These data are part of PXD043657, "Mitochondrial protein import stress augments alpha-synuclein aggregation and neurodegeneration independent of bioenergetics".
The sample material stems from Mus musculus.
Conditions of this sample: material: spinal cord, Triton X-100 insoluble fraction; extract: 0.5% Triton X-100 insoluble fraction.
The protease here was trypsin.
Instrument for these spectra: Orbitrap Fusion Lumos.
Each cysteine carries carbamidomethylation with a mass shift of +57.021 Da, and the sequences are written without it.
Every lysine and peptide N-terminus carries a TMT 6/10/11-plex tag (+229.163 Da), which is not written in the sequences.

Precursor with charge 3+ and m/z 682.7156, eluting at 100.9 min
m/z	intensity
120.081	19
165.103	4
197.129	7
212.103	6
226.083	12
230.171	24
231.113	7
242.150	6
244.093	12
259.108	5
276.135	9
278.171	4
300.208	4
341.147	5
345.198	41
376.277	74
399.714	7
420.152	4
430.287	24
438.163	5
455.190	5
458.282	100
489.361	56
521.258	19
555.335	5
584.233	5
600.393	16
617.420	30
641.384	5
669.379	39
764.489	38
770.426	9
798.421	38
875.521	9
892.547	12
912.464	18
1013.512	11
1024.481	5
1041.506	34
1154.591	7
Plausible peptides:
1. DIPNENELQFQIK [firm, 99%]
Formula: C86[13C]8H150N20[15N]2O28
Error: +2.5 ppm
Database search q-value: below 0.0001
Source protein: AP-2 complex subunit beta (Ap2b1, Q9DBG3)
Protein positions: 843-855
Neutral mass: 2045.125 Da
Residues the ladder does not order: none
Labelled peaks: 376.28 [y(1)]; 489.36 [y(2)]; 617.42 [y(3)]; 764.49 [y(4)]; 892.55 [y(5)]; 345.20 [b(1)]; 458.28 [b(2)]; 555.34 [b(3)]; 669.38 [b(4)]; 798.42 [b(5)]; 912.46 [b(6)]; 1041.51 [b(7)]; 1154.59 [b(8)]; 600.39 [y(3)-NH3]; 875.52 [y(5)-NH3]; 1024.48 [b(7)-NH3]; 430.29 [a(2)]; 641.38 [a(4)]; 770.43 [a(5)]; 1013.51 [a(7)]; 212.10 [internal-PN]; 226.08 [internal-NE-H2O]; 242.15 [internal-LQ]; 244.09 [internal-NE]; 276.14 [internal-QF]; 341.15 [internal-PNE]; 455.19 [internal-PNEN]; 584.23 [internal-PNENE]; 120.08 [immonium F]; 230.17 [cleaved tag]